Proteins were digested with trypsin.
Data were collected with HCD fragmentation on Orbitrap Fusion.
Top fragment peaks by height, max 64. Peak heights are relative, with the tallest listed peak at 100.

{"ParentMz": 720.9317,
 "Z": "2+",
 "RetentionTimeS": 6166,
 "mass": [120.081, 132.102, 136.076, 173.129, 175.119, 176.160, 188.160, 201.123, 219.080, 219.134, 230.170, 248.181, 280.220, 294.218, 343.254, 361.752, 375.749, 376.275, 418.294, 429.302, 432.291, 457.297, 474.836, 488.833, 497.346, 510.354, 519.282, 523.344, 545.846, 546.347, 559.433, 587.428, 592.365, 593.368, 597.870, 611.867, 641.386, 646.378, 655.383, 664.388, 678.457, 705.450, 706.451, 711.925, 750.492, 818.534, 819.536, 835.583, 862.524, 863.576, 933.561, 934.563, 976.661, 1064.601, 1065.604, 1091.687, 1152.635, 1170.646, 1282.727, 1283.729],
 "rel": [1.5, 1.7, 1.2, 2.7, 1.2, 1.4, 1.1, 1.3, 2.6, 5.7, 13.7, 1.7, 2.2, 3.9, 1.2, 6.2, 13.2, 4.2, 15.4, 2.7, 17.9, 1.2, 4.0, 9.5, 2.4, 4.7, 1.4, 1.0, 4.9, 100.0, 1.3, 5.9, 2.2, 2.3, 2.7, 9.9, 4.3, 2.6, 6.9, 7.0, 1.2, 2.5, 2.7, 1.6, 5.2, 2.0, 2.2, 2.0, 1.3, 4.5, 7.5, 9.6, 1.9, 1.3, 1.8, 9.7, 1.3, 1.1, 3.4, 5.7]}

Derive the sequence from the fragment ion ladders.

The precursor at m/z 720.9317 with charge 2+ has a neutral mass of 1439.849 Da.

b ladder (N-terminus first), start = proton (1.007):
b1 587.428: +586.421 = K(+229.16) with the terminal +229.16
b2 750.492: +163.064 = Y
b3 863.576: +113.084 = L/I
b4 976.661: +113.085 = L/I
b5 1091.687: +115.026 = D
The whole peptide (MH+ - H2O) lies 331.16 above the last b ion, matching an unread stretch

Sequence with mass gaps: [TMT6plex]-K[TMT6plex]YLLD[gap 331.16]. L = Leu or Ile.

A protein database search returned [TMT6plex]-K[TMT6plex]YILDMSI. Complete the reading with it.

MSI accounts for the 331.16 gap (calc. 331.157).
Peptide mass: 1439.846 Da (calculated).

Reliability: confident
Ion assignments:
- y1+, 132.102
- imm. Y, 136.076
- y2-H2O+, 201.123
- int MS, 219.080
- y2+, 219.134
- tag ion, 230.170
- b4++, 488.833
- b5++, 546.347
- a1+, 559.433
- b1+, 587.428
- b6++, 611.867
- b7-H2O++, 646.378
- b7++, 655.383
- precursor-H2O++, 711.925
- b2+, 750.492
- a3+, 835.583
- b3+, 863.576
- b4+, 976.661
- b5+, 1091.687